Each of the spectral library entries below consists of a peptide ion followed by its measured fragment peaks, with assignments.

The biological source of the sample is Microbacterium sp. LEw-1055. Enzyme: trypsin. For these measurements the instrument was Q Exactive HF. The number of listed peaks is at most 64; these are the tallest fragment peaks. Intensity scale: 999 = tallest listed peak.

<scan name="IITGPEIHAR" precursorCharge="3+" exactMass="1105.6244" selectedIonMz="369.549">
<peak_list>
  <Peak mz="84.045" intensity="32" ion="imm(E-H2O)"/>
  <Peak mz="86.097" intensity="999" ion="imm(L/I)"/>
  <Peak mz="102.055" intensity="10" ion="imm(E)"/>
  <Peak mz="110.072" intensity="41" ion="imm(H)"/>
  <Peak mz="113.071" intensity="11"/>
  <Peak mz="115.087" intensity="17"/>
  <Peak mz="127.086" intensity="60" ion="int. GP-CO"/>
  <Peak mz="131.081" intensity="48" ion="int. TG-CO"/>
  <Peak mz="142.122" intensity="15"/>
  <Peak mz="149.023" intensity="17"/>
  <Peak mz="155.081" intensity="65" ion="int. GP"/>
  <Peak mz="158.093" intensity="12" ion="y1-NH3"/>
  <Peak mz="159.076" intensity="30" ion="int. TG"/>
  <Peak mz="175.119" intensity="83" ion="y1"/>
  <Peak mz="177.345" intensity="10"/>
  <Peak mz="187.143" intensity="12"/>
  <Peak mz="199.108" intensity="67" ion="int. PE-CO"/>
  <Peak mz="199.180" intensity="185" ion="a2"/>
  <Peak mz="209.103" intensity="12" ion="int. HA"/>
  <Peak mz="214.411" intensity="13"/>
  <Peak mz="227.101" intensity="76" ion="int. PE"/>
  <Peak mz="246.157" intensity="59" ion="y2"/>
  <Peak mz="251.151" intensity="15" ion="int. IH"/>
  <Peak mz="256.930" intensity="49"/>
  <Peak mz="257.003" intensity="106"/>
  <Peak mz="284.123" intensity="31" ion="int. GPE"/>
  <Peak mz="327.079" intensity="13"/>
  <Peak mz="366.187" intensity="12" ion="y3-NH3"/>
  <Peak mz="383.213" intensity="133" ion="y3"/>
  <Peak mz="496.297" intensity="131" ion="y4"/>
  <Peak mz="625.341" intensity="93" ion="y5"/>
  <Peak mz="722.395" intensity="34" ion="y6"/>
  <Peak mz="779.411" intensity="19" ion="y7"/>
</peak_list>
</scan>
Match probability: 99%

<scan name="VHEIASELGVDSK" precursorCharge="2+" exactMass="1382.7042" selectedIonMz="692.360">
<peak_list>
  <Peak mz="101.071" intensity="60"/>
  <Peak mz="110.072" intensity="643" ion="imm(H)"/>
  <Peak mz="129.102" intensity="198" ion="y1-H2O"/>
  <Peak mz="130.086" intensity="120" ion="y1-NH3"/>
  <Peak mz="147.112" intensity="113" ion="y1"/>
  <Peak mz="164.118" intensity="116"/>
  <Peak mz="166.061" intensity="562"/>
  <Peak mz="183.112" intensity="35"/>
  <Peak mz="209.139" intensity="245" ion="a2"/>
  <Peak mz="214.159" intensity="48"/>
  <Peak mz="216.134" intensity="40" ion="y2-H2O"/>
  <Peak mz="217.083" intensity="30" ion="int. SE"/>
  <Peak mz="218.150" intensity="151"/>
  <Peak mz="220.107" intensity="382"/>
  <Peak mz="228.134" intensity="52"/>
  <Peak mz="234.145" intensity="379" ion="y2"/>
  <Peak mz="237.134" intensity="999" ion="b2"/>
  <Peak mz="239.114" intensity="39" ion="int. HE-CO"/>
  <Peak mz="249.095" intensity="51"/>
  <Peak mz="258.108" intensity="45"/>
  <Peak mz="267.107" intensity="215" ion="int. HE"/>
  <Peak mz="270.108" intensity="99"/>
  <Peak mz="331.161" intensity="50" ion="y3-H2O"/>
  <Peak mz="341.146" intensity="130"/>
  <Peak mz="348.166" intensity="36" ion="b3-H2O"/>
  <Peak mz="349.171" intensity="191" ion="y3"/>
  <Peak mz="359.157" intensity="36" ion="int. GVDS"/>
  <Peak mz="366.176" intensity="613" ion="b3"/>
  <Peak mz="380.195" intensity="33" ion="int. HEI"/>
  <Peak mz="383.190" intensity="32"/>
  <Peak mz="385.204" intensity="34"/>
  <Peak mz="448.240" intensity="48" ion="y4"/>
  <Peak mz="487.252" intensity="371" ion="y5-H2O"/>
  <Peak mz="505.261" intensity="238" ion="y5"/>
  <Peak mz="550.298" intensity="35" ion="b5"/>
  <Peak mz="558.287" intensity="139"/>
  <Peak mz="618.346" intensity="149" ion="y6"/>
  <Peak mz="671.378" intensity="40"/>
  <Peak mz="834.420" intensity="54" ion="y8"/>
  <Peak mz="905.452" intensity="139" ion="y9"/>
  <Peak mz="1018.532" intensity="110" ion="y10"/>
  <Peak mz="1019.550" intensity="39"/>
  <Peak mz="1147.573" intensity="119" ion="y11"/>
</peak_list>
</scan>
Match probability: 99%

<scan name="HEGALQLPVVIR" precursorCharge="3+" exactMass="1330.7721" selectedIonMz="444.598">
<peak_list>
  <Peak mz="101.071" intensity="296" ion="imm(Q)"/>
  <Peak mz="110.072" intensity="251" ion="imm(H)"/>
  <Peak mz="129.067" intensity="40" ion="int. GA"/>
  <Peak mz="136.076" intensity="54"/>
  <Peak mz="149.045" intensity="122"/>
  <Peak mz="158.092" intensity="44" ion="y1-NH3"/>
  <Peak mz="167.055" intensity="229"/>
  <Peak mz="169.133" intensity="213" ion="int. PV-CO"/>
  <Peak mz="175.119" intensity="303" ion="y1"/>
  <Peak mz="197.128" intensity="270" ion="int. PV"/>
  <Peak mz="212.788" intensity="117"/>
  <Peak mz="218.882" intensity="38"/>
  <Peak mz="267.109" intensity="119" ion="b2"/>
  <Peak mz="296.196" intensity="64" ion="int. PVV"/>
  <Peak mz="324.129" intensity="52" ion="b3"/>
  <Peak mz="341.016" intensity="156"/>
  <Peak mz="359.028" intensity="999"/>
  <Peak mz="387.271" intensity="170" ion="y3"/>
  <Peak mz="395.168" intensity="300" ion="b4"/>
  <Peak mz="480.257" intensity="119" ion="a5"/>
  <Peak mz="486.339" intensity="157" ion="y4"/>
  <Peak mz="508.254" intensity="222" ion="b5"/>
  <Peak mz="525.279" intensity="57"/>
  <Peak mz="583.393" intensity="623" ion="y5"/>
  <Peak mz="618.285" intensity="38"/>
  <Peak mz="636.310" intensity="189" ion="b6"/>
</peak_list>
</scan>
Match probability: 99%

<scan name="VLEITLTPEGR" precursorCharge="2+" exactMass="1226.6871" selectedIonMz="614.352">
<peak_list>
  <Peak mz="86.097" intensity="999" ion="imm(L/I)"/>
  <Peak mz="110.071" intensity="114"/>
  <Peak mz="120.081" intensity="222"/>
  <Peak mz="129.102" intensity="199"/>
  <Peak mz="136.075" intensity="211"/>
  <Peak mz="143.117" intensity="114"/>
  <Peak mz="145.647" intensity="109"/>
  <Peak mz="175.118" intensity="200" ion="y1"/>
  <Peak mz="185.164" intensity="497" ion="a2"/>
  <Peak mz="213.061" intensity="198"/>
  <Peak mz="213.159" intensity="483" ion="b2"/>
  <Peak mz="243.134" intensity="163" ion="int. LE"/>
  <Peak mz="302.480" intensity="112"/>
  <Peak mz="458.233" intensity="139" ion="y4"/>
  <Peak mz="559.288" intensity="160" ion="y5"/>
  <Peak mz="773.411" intensity="198" ion="y7"/>
</peak_list>
</scan>
Match probability: 99%

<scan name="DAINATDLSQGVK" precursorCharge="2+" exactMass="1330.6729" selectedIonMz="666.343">
<peak_list>
  <Peak mz="105.863" intensity="123"/>
  <Peak mz="129.102" intensity="204" ion="y1-H2O"/>
  <Peak mz="130.086" intensity="139" ion="y1-NH3"/>
  <Peak mz="141.066" intensity="202"/>
  <Peak mz="147.113" intensity="207" ion="y1"/>
  <Peak mz="157.133" intensity="481" ion="int. AI-CO"/>
  <Peak mz="158.091" intensity="210" ion="int. NA-CO"/>
  <Peak mz="159.076" intensity="975" ion="a2"/>
  <Peak mz="168.171" intensity="148"/>
  <Peak mz="185.129" intensity="237" ion="int. AI"/>
  <Peak mz="186.087" intensity="470" ion="int. NA"/>
  <Peak mz="187.071" intensity="999" ion="b2"/>
  <Peak mz="214.037" intensity="193"/>
  <Peak mz="228.133" intensity="491" ion="int. IN"/>
  <Peak mz="254.151" intensity="132"/>
  <Peak mz="300.153" intensity="154" ion="b3"/>
  <Peak mz="303.205" intensity="147" ion="y3"/>
  <Peak mz="518.291" intensity="537" ion="y5"/>
  <Peak mz="631.374" intensity="422" ion="y6"/>
  <Peak mz="746.402" intensity="516" ion="y7"/>
  <Peak mz="847.450" intensity="574" ion="y8"/>
  <Peak mz="918.486" intensity="483" ion="y9"/>
  <Peak mz="1015.501" intensity="261" ion="y10-NH3"/>
  <Peak mz="1032.535" intensity="872" ion="y10"/>
</peak_list>
</scan>
Match probability: 99%